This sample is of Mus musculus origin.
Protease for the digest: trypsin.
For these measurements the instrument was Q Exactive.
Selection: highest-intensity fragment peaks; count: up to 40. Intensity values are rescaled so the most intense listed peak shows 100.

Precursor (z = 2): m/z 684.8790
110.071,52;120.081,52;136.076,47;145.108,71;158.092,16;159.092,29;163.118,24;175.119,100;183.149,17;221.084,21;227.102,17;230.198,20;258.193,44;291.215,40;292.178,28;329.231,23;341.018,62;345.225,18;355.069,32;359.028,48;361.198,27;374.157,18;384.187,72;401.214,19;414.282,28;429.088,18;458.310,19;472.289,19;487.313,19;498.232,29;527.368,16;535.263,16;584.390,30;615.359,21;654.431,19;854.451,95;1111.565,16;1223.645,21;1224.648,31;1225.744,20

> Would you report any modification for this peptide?
Yes, the peptide is modified: an iTRAQ 4-plex tag on the N-terminus.

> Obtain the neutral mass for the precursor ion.
1367.743 Da, the result of (m/z minus 1.00728) times 2.

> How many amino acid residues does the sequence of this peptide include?
It has 10 residues.

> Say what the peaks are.
145.108 is cleaved tag; 158.092 is y1-NH3; 159.092 is imm W; 175.119 is y1; 230.198 is a1; 258.193 is b1; 329.231 is b2; 361.198 is y2; 487.313 is a3; 854.451 is y7; 1111.565 is y9

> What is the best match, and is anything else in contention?
(itraq4)-LAWPAPVEWR (prob. 99%)

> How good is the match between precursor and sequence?
The theoretical m/z is 684.8809, which gives an error of -2.7 ppm.

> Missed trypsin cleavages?
No missed cleavages.

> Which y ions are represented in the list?
y1, y2, y7 and y9.